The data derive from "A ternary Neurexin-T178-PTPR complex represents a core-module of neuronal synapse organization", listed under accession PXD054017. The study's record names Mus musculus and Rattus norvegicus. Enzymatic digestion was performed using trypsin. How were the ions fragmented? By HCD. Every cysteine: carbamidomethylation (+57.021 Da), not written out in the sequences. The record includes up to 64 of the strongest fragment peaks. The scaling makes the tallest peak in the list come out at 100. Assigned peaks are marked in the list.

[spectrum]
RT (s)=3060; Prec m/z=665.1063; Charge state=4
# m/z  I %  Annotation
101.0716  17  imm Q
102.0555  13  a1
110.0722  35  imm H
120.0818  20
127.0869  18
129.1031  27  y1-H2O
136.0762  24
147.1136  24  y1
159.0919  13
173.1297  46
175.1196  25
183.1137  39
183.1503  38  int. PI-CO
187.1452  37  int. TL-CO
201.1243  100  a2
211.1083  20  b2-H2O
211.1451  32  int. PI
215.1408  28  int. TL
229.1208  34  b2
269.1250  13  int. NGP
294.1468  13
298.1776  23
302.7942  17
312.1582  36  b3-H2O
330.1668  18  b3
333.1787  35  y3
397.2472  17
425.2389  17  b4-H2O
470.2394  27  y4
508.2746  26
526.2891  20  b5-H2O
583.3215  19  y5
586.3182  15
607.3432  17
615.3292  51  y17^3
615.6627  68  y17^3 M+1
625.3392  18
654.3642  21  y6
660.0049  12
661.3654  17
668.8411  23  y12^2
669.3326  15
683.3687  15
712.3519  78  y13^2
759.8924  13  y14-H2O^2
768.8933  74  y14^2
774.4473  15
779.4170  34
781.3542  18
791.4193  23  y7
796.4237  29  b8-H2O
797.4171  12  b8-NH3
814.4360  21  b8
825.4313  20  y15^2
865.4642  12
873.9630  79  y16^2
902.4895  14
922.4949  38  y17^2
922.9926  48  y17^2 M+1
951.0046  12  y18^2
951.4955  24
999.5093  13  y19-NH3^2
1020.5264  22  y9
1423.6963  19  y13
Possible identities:
1. EVTLTVNGPPIISSTQTQHALHGEK [firm, 99%]
Error: +5.3 ppm; Neutral mass: 2656.396 Da; Order not fixed by the main ion series: E1-V2, L4-N7, S14-Q16, T17-Q18, G23-E24